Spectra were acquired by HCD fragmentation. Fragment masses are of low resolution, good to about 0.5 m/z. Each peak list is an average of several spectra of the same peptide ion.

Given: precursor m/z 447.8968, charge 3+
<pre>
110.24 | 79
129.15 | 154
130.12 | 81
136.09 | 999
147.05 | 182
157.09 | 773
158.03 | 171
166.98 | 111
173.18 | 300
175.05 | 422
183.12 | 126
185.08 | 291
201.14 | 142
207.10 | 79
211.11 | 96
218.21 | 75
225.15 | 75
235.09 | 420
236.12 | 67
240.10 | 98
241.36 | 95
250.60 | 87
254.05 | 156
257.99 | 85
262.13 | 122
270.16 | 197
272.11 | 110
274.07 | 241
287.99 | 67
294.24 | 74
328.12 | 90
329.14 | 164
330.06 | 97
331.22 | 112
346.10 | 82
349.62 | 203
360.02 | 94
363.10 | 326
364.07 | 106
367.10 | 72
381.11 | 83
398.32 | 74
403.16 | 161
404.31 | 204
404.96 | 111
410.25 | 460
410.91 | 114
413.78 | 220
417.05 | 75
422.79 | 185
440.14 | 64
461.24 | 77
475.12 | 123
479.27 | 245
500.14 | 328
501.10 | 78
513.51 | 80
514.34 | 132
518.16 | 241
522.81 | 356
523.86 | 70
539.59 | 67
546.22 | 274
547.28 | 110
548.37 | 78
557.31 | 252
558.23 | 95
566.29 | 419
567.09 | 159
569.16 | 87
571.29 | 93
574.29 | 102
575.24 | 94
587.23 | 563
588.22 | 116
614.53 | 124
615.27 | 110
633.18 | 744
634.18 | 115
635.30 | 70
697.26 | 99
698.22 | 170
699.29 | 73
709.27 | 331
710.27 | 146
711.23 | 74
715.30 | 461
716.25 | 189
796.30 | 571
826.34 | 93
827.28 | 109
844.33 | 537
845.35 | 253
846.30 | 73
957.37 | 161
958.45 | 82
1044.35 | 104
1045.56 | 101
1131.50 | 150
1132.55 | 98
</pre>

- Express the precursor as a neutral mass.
  The m/z less the proton mass (1.00728), all multiplied by 3, is 1340.669 Da.

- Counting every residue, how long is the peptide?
  Peptide length = 12 residues.

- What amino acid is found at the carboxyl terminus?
  That is arginine (R).

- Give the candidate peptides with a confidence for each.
  LPSSLEQSHTSR
Probability correct: 99%

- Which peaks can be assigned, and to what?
  157.09 y1-H2O, 587.23 y5, 844.33 y7, 715.30 y6, 410.25 y11+++, 175.05 y1, 566.29 y10++, 522.81 y9++, 500.14 y4, 363.10 y3, 845.35 y7 isotope, 479.27 y8++, 270.16 a3, 716.25 y6 isotope, 422.79 y7++, 698.22 y6-NH3, 957.37 y8, 1131.50 y10, 183.12 a2, 262.13 y2, 588.22 y5 isotope, 615.27 y11++, 827.28 y7-NH3, 364.07 y3 isotope, 1044.35 y9, 1132.55 y10 isotope, 211.11 b2, 250.60 y4++, 346.10 y3-NH3, 958.45 y8 isotope, 501.10 y4 isotope, 294.24 y5++, 699.29 y6-NH3 isotope, 367.10 b4-H2O